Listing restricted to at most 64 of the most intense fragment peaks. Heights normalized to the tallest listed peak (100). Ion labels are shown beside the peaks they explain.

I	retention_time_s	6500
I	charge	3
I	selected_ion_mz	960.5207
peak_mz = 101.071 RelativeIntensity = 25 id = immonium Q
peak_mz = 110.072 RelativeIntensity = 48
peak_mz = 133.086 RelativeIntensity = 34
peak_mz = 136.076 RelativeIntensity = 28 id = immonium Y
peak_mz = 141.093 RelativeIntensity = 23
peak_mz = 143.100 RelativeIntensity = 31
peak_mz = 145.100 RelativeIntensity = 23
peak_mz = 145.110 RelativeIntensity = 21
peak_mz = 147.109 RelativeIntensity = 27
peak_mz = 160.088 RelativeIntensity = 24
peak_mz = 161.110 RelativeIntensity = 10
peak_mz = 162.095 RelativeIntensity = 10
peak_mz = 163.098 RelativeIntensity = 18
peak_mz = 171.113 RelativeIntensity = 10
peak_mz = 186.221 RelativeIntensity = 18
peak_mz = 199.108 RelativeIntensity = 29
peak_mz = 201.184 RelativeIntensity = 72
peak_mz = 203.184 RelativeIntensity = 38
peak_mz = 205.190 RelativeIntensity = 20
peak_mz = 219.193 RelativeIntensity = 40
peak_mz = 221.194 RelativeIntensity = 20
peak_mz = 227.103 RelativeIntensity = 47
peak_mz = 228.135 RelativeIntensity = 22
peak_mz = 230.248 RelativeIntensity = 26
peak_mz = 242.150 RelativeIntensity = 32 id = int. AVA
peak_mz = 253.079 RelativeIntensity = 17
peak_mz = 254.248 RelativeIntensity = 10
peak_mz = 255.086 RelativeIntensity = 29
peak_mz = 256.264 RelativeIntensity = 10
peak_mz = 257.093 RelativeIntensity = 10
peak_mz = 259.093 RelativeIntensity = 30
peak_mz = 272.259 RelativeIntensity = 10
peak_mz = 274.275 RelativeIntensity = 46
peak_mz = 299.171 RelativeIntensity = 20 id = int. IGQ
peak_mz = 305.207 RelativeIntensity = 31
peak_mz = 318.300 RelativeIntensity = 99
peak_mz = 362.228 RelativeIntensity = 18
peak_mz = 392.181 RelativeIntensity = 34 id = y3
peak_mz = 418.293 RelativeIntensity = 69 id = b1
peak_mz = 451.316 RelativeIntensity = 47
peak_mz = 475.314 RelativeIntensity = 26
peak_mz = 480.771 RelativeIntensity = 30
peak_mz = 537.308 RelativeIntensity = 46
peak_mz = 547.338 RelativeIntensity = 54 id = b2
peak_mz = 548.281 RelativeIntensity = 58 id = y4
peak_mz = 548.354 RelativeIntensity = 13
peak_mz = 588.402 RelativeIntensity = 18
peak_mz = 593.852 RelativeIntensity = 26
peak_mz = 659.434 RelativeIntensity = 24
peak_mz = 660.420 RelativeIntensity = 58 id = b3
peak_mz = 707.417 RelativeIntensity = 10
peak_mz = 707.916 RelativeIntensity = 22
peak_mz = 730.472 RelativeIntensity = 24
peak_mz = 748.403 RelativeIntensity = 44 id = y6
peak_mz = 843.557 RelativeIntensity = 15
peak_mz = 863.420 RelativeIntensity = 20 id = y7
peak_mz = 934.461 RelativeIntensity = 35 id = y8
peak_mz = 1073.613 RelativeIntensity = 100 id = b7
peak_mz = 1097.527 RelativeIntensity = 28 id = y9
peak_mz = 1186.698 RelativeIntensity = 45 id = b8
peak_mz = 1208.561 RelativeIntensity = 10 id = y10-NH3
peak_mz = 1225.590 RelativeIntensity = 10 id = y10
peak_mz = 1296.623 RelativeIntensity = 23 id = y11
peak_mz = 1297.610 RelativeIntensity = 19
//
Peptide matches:
1) [+304.2054]-LEIGQDLIQVAVAQYADTVRPEF - 0.99
Monoisotopic mass: 2878.5383 Da
Error: +0.7 ppm
Intensity explained: 36%
Cleavages seen: 13 of 22
From protein: Collagen alpha-3(VI) chain (COL6A3, P12111)
Protein positions: 475-497
Termini: one end was not made by the enzyme
Order taken from the database: G4-L7, Q9-V12, T18-V19, P21-F23

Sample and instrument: The sample under study is from Homo sapiens. Conditions of this sample: material: uterosacral ligament connective tissue. Peptides were generated by digestion with trypsin. Instrument = Q Exactive.